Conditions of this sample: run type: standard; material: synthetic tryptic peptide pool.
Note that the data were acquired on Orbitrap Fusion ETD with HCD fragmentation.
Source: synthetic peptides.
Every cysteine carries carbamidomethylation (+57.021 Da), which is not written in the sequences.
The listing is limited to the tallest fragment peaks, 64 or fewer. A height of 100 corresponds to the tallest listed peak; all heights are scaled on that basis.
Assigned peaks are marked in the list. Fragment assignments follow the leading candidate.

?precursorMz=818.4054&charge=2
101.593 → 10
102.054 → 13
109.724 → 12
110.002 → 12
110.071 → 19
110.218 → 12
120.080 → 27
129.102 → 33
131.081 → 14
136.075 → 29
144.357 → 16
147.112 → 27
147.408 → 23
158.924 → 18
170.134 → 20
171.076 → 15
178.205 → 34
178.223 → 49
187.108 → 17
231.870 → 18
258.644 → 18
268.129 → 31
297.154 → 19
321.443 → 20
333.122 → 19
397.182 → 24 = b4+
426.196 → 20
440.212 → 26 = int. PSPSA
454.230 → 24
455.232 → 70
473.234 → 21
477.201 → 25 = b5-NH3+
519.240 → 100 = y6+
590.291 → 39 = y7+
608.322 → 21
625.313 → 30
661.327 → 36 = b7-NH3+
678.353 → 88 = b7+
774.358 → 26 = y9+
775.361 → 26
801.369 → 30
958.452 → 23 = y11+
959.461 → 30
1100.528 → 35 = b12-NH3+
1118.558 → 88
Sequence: QGPNPLAPSPSAPSTSAG
P(correct): 90%
Modifications: none; Mass error: +3.8 ppm; Matched intensity: 32%; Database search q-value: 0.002; Residues the ladder does not order: Q1-N4, P5-A7, P8-S9, P10-S11, P13-G18